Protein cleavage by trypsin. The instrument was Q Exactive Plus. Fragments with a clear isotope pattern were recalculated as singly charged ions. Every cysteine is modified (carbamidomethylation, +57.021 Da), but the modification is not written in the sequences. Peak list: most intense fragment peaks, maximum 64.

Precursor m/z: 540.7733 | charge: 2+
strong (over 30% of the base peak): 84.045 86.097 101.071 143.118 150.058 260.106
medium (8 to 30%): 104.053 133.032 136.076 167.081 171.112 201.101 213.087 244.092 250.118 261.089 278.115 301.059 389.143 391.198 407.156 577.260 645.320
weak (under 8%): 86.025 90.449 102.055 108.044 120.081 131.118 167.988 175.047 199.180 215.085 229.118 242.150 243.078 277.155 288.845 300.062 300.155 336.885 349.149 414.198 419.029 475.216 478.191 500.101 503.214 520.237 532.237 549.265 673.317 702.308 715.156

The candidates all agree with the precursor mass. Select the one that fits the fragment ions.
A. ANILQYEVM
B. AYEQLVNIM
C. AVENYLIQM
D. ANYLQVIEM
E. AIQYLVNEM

Answer C: AVENYLIQM. Matches among the b and y ions: 1 for A, 1 for B, 7 for C, 2 for D and 1 for E.

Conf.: high
Fragment annotation:
84.045: imm. E-H2O
86.097: imm. L/I
101.071: imm. Q
102.055: imm. E
104.053: imm. M
136.076: imm. Y
143.118: a2+
150.058: y1+
171.112: b2+
229.118: int VE
242.150: int IQ
244.092: int EN
260.106: y2-H2O+
261.089: y2-NH3+
277.155: int YL
278.115: y2+
300.155: b3+
389.143: int ENY-H2O
391.198: y3+
407.156: int ENY
414.198: b4+
520.237: int ENYL
549.265: a5+
577.260: b5+
673.317: b6-NH3+